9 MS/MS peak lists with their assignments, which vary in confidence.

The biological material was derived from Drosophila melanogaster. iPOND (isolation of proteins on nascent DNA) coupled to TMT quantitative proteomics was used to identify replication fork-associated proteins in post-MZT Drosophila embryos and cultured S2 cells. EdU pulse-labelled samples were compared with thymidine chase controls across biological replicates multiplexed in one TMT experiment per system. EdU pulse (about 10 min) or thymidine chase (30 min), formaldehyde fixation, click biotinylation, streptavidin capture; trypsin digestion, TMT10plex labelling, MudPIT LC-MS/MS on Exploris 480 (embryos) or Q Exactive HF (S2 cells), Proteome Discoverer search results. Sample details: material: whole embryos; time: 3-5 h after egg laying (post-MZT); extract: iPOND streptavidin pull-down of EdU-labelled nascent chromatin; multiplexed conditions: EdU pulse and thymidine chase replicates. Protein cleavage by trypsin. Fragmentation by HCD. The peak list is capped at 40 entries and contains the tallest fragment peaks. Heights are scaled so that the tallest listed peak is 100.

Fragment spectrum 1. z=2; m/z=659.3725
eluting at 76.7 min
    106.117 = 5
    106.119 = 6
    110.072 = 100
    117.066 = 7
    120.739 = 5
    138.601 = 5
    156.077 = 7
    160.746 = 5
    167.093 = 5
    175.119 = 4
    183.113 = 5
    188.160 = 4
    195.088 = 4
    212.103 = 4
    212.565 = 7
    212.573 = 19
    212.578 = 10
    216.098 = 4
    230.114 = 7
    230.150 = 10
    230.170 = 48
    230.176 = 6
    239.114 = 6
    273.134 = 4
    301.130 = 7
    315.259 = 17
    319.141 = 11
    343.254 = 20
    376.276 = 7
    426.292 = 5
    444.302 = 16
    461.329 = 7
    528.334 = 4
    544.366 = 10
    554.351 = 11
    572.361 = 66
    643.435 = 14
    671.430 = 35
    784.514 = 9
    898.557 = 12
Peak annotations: y2 +HY at 319.141 | b1 +[+229.1629]-L at 343.254 | b2 +T at 444.302 | b3 +Q at 572.361 | b4 +V at 671.430 | b5 +L at 784.514 | b6 +N at 898.557 | y2-H2O at 301.130 | b2-H2O at 426.292 | b3-H2O at 554.351 | a1 at 315.259 | a3 at 544.366 | a4 at 643.435 | int. TQ-H2O at 212.103 | int. NT at 216.098 | int. TQ at 230.114 | int. TH at 239.114 | immonium H at 110.072 | whole tag at 230.170
Top hit: [+229.1629]-LTQVLNTHY
Posterior probability: 0.99
Could also be: none close
PTMs: a TMT 6/10/11-plex tag on the N-terminus
Molecular formula: C57[13C]4H97N14[15N]O17
Stretches of unproven order: H8-Y9

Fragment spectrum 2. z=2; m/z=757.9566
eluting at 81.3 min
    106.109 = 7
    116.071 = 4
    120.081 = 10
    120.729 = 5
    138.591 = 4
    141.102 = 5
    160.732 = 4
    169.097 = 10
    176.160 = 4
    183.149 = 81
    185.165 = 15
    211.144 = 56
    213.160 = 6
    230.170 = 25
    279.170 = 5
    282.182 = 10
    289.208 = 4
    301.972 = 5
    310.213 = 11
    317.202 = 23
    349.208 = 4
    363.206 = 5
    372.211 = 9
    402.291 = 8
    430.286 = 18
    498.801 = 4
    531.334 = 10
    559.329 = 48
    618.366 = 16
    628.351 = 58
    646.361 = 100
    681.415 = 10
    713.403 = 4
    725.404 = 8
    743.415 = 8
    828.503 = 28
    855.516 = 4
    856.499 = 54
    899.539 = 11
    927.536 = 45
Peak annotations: y2 +IF at 279.170 | b1 +[+229.1629]-S at 317.202 | b2 +L at 430.286 | b3 +E at 559.329 | b4 +S at 646.361 | b5 +P at 743.415 | b6 +I at 856.499 | b7 +A at 927.536 | b4-H2O at 628.351 | b5-H2O at 725.404 | a1 at 289.208 | a2 at 402.291 | a3 at 531.334 | a4 at 618.366 | a6 at 828.503 | a7 at 899.539 | int. AP-CO at 141.102 | int. AP at 169.097 | int. PI-CO at 183.149 | int. IV-CO at 185.165 | int. PI at 211.144 | int. IV at 213.160 | int. PIA at 282.182 | int. PIV at 310.213 | immonium F at 120.081 | whole tag at 230.170
Top hit: [+229.1629]-SLESPIAPIVIF
Posterior probability: 0.99
Could also be: none close
PTMs: a TMT 6/10/11-plex tag on the N-terminus
Molecular formula: C70[13C]4H120N13[15N]O19
Stretches of unproven order: P8-V10, I11-F12

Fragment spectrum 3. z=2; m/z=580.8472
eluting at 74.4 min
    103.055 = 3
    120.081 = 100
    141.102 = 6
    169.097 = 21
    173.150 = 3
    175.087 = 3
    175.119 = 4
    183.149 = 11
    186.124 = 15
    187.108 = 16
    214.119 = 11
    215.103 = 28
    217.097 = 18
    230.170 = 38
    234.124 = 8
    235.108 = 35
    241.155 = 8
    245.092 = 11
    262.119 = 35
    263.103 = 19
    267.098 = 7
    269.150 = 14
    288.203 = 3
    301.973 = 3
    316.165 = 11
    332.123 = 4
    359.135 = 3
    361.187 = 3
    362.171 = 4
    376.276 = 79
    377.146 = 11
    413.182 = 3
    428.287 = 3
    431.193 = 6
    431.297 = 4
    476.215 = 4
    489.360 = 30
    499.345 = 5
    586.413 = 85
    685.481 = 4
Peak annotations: y1 +K[+229.1629] at 376.276 | y2 +I at 489.360 | y3 +P at 586.413 | y4 +V at 685.481 | b2 +VD at 215.103 | b3 +F at 362.171 | b4 +N at 476.215 | a2 at 187.108 | int. NV-CO at 186.124 | int. NV at 214.119 | int. FN-CO at 234.124 | int. DF-CO at 235.108 | int. FN at 262.119 | int. DF at 263.103 | int. FNV at 361.187 | int. DFN at 377.146 | immonium F at 120.081 | whole tag at 230.170
Top hit: VDFNVPIK[+229.1629]
Posterior probability: 0.99
Could also be: none close
PTMs: a TMT 6/10/11-plex tag on K8
Molecular formula: C52[13C]4H90N11[15N]O14
Stretches of unproven order: V1-D2

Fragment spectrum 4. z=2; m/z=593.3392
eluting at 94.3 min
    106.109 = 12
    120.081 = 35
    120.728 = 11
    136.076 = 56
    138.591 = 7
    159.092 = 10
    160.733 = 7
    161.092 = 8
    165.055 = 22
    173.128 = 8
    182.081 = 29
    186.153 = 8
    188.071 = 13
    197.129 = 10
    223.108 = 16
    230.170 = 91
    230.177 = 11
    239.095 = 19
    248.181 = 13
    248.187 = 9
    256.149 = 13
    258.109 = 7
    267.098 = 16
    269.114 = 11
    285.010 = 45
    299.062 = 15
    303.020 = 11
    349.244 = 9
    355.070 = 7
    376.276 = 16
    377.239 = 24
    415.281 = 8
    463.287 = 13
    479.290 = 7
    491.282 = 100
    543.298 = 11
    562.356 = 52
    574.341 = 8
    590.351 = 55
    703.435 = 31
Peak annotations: y1 +Y at 182.081 | y2 +S at 269.114 | b1 +[+229.1629]-F at 377.239 | b2 +N at 491.282 | b3 +V at 590.351 | b4 +L at 703.435 | a1 at 349.244 | a2 at 463.287 | a3 at 562.356 | immonium F at 120.081 | immonium Y at 136.076 | whole tag at 230.170
Top hit: [+229.1629]-FNVLLTSY
Posterior probability: 0.99
Could also be: none close
PTMs: a TMT 6/10/11-plex tag on the N-terminus
Molecular formula: C54[13C]4H89N10[15N]O15
Stretches of unproven order: L5-T6

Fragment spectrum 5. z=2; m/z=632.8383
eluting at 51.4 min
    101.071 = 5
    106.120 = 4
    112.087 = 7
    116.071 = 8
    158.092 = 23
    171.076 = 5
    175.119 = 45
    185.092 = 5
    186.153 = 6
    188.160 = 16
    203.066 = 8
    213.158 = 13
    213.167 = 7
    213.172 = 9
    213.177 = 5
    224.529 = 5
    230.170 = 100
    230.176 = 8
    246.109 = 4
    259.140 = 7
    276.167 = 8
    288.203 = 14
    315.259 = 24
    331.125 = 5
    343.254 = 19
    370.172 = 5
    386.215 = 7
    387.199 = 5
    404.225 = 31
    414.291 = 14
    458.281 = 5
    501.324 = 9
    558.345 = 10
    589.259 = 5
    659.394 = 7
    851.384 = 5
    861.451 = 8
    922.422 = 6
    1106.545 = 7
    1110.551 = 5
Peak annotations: y1 +R at 175.119 | y2 +T at 276.167 | y3 +Q at 404.225 | y8 at 851.384 | y9 +A at 922.422 | b1 +[+229.1629]-I at 343.254 | b2 +A at 414.291 | b3 +S at 501.324 | b4 +G at 558.345 | b5 +T at 659.394 | b7 +SD at 861.451 | y1-NH3 at 158.092 | y2-NH3 at 259.140 | y3-H2O at 386.215 | y3-NH3 at 387.199 | y5-NH3 at 589.259 | a1 at 315.259 | int. SD at 203.066 | int. SGT at 246.109 | int. SDQ at 331.125 | immonium Q at 101.071 | immonium R-NH3 at 112.087 | whole tag at 230.170
Top hit: [+229.1629]-IASGTSDQTR
Posterior probability: 0.99
Could also be: none close
PTMs: a TMT 6/10/11-plex tag on the N-terminus
Molecular formula: C48[13C]4H90N15[15N]O20
Stretches of unproven order: S6-D7

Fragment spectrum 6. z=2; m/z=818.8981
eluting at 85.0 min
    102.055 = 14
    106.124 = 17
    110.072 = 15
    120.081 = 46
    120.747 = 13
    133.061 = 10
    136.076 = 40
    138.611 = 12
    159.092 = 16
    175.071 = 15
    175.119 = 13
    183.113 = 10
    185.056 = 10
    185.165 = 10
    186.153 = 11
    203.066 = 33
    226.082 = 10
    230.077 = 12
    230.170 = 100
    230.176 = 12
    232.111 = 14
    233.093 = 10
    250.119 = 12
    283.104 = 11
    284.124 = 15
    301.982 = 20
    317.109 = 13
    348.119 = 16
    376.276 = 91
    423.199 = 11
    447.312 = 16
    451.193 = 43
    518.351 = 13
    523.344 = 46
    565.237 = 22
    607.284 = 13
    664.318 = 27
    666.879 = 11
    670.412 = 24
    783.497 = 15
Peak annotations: y1 +K[+229.1629] at 376.276 | y2 +F at 523.344 | y3 +F at 670.412 | y4 +L at 783.497 | b2 +SD at 203.066 | b3 +N at 317.109 | b2-H2O at 185.056 | a2 at 175.071 | immonium F at 120.081 | immonium Y at 136.076 | whole tag at 230.170
Top hit: SDNYDC[+57.0215]VLFFK[+229.1629]
Posterior probability: 0.99
Could also be: none close
PTMs: carbamidomethylation on C6 and a TMT 6/10/11-plex tag on K11
Molecular formula: C72[13C]4H110N15[15N]O22S
Stretches of unproven order: S1-D2, Y4-V7

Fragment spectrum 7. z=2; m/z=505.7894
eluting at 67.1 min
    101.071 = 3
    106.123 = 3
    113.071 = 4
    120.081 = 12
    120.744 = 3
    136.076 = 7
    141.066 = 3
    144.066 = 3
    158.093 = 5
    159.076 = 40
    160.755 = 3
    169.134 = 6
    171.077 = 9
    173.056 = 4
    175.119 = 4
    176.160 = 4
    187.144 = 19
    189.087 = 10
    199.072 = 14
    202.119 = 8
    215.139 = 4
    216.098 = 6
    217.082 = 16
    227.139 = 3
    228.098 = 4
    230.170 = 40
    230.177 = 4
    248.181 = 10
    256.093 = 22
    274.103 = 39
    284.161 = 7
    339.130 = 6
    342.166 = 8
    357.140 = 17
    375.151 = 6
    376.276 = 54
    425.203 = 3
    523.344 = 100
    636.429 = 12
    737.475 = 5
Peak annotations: y1 +K[+229.1629] at 376.276 | y2 +F at 523.344 | y3 +I at 636.429 | y4 +T at 737.475 | b2 +TG at 159.076 | b3 +D at 274.103 | b4 +T at 375.151 | b2-H2O at 141.066 | b3-H2O at 256.093 | b4-H2O at 357.140 | int. GD at 173.056 | int. TI-CO at 187.144 | int. DT-CO at 189.087 | int. DT-H2O at 199.072 | int. TI at 215.139 | int. DT at 217.082 | immonium F at 120.081 | whole tag at 230.170
Top hit: TGDTIFK[+229.1629]
Posterior probability: 0.98
Could also be: none close
PTMs: a TMT 6/10/11-plex tag on K7
Molecular formula: C43[13C]4H76N9[15N]O14
Stretches of unproven order: T1-G2

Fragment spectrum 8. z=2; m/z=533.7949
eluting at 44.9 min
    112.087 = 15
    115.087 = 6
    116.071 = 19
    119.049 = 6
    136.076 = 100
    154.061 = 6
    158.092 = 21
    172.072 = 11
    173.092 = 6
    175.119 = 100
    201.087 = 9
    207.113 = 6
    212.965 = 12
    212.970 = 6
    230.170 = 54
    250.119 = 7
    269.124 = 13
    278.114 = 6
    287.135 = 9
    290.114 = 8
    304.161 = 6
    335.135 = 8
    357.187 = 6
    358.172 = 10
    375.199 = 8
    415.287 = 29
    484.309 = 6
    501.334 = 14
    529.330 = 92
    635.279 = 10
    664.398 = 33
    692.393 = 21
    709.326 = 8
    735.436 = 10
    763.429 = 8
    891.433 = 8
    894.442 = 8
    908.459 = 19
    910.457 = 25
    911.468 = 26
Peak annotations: y1 +R at 175.119 | y2 +E at 304.161 | y3 +A at 375.199 | y6 +GNY at 709.326 | b2 +K[+229.1629]G at 415.287 | b3 +N at 529.330 | b4 +Y at 692.393 | b5 +A at 763.429 | y1-NH3 at 158.092 | y2-NH3 at 287.135 | y3-H2O at 357.187 | y3-NH3 at 358.172 | y5-NH3 at 635.279 | a3 at 501.334 | a4 at 664.398 | a5 at 735.436 | int. GN at 172.072 | int. AE-CO at 173.092 | int. AE at 201.087 | int. NY-CO at 250.119 | int. NY at 278.114 | int. GNY at 335.135 | immonium R-NH3 at 112.087 | immonium Y at 136.076 | whole tag at 230.170
Top hit: K[+229.1629]GNYAER
Posterior probability: 0.70
Could also be: [+229.1629]-KGNYAER (confidence 0.20)
These differ only in where the modification sits.

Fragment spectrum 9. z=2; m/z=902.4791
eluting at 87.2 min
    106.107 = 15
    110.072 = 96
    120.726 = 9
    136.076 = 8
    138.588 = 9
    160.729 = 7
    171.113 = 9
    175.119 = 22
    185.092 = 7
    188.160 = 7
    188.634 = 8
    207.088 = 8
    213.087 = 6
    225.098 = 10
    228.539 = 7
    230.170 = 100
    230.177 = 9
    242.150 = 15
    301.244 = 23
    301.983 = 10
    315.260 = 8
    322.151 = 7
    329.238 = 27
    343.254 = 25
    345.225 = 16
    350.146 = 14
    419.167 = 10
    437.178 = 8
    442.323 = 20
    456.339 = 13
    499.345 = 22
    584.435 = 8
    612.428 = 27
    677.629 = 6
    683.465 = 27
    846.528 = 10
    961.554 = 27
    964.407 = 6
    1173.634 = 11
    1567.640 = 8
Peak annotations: b1 +[+229.1629]-V at 329.238 | b2 +L at 442.323 | b3 +G at 499.345 | b4 +L at 612.428 | b5 +A at 683.465 | b6 +Y at 846.528 | b7 +D at 961.554 | b9 +PD at 1173.634 | a1 at 301.244 | a4 at 584.435 | int. LG at 171.113 | int. DP-CO at 185.092 | int. HS-H2O at 207.088 | int. DP at 213.087 | int. HS at 225.098 | int. GLA at 242.150 | int. PDH at 350.146 | int. PDHS at 437.178 | immonium H at 110.072 | immonium Y at 136.076 | whole tag at 230.170
Top hit: [+229.1629]-VLGLAYDPDHSVAAF
Posterior probability: 0.99
Could also be: none close
PTMs: a TMT 6/10/11-plex tag on the N-terminus
Molecular formula: C81[13C]4H127N18[15N]O24
Stretches of unproven order: P8-D9, H10-F15